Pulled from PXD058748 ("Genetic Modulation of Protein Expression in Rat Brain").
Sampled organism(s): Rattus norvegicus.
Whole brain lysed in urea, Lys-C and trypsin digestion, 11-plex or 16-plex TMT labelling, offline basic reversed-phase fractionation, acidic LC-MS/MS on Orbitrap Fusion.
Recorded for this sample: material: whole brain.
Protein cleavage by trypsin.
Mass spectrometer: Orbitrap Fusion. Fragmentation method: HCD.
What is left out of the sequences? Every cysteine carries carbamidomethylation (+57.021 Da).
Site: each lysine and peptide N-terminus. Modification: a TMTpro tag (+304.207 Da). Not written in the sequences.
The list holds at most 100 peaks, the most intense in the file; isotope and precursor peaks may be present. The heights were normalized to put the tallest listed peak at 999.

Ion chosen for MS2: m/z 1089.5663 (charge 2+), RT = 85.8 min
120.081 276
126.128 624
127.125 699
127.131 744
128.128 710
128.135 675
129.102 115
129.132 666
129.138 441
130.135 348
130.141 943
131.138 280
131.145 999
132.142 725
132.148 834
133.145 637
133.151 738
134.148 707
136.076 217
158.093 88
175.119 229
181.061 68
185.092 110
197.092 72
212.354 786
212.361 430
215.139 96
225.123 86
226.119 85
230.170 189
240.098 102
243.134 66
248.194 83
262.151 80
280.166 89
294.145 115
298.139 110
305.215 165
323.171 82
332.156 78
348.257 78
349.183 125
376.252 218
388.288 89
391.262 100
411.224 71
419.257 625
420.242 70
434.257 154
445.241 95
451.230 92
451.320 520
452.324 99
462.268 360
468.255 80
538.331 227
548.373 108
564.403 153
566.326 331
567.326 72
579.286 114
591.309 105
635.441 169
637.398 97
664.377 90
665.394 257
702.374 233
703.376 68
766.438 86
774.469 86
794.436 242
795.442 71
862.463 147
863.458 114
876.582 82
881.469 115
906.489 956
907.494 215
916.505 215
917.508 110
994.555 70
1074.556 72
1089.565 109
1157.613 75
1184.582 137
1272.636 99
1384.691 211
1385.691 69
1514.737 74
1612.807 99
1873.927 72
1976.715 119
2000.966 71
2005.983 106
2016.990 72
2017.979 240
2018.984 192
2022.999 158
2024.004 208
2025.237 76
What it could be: {"NFVESLYDTTLELSSR": "secure, 99%"}
PTMs: only the fixed ones | Chemical formula: C90[13C]7H153N21[15N]2O33 | Calculated mass: 2177.1177 Da | Precursor error: +0.2 ppm | Explained intensity: 70% | Backbone bonds with an ion: 13 of 15 | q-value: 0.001 | Precursor neutral mass: 2177.118 Da | Order taken from the database: T9-L11
Peak assignments:
y1	175.12
y2	262.15
y3	349.18
y4	462.27
y5	591.31
y8	906.49
y10	1184.58
y12	1384.69
y14	1612.81
b1	419.26
b2	566.33
b3	665.39
b4	794.44
b5	881.47
b6	994.56
b7	1157.61
b8	1272.64
y1-NH3	158.09
y3-NH3	332.16
y4-NH3	445.24
a1	391.26
a2	538.33
a3	637.40
a4	766.44
precursor 2+	1089.57
Imm-F	120.08
Imm-Y	136.08
cleaved tag	305.22
tag reporter	126.13
tag reporter	127.13
tag reporter	127.13
tag reporter	128.13
tag reporter	128.14
tag reporter	129.13
tag reporter	129.14
tag reporter	130.14
tag reporter	130.14
tag reporter	131.14
tag reporter	131.15
tag reporter	132.14
tag reporter	132.15
tag reporter	133.15
tag reporter	133.15
tag reporter	134.15
b2 M+1	567.33
b4 M+1	795.44
y8 M+1	907.49
y12 M+1	1385.69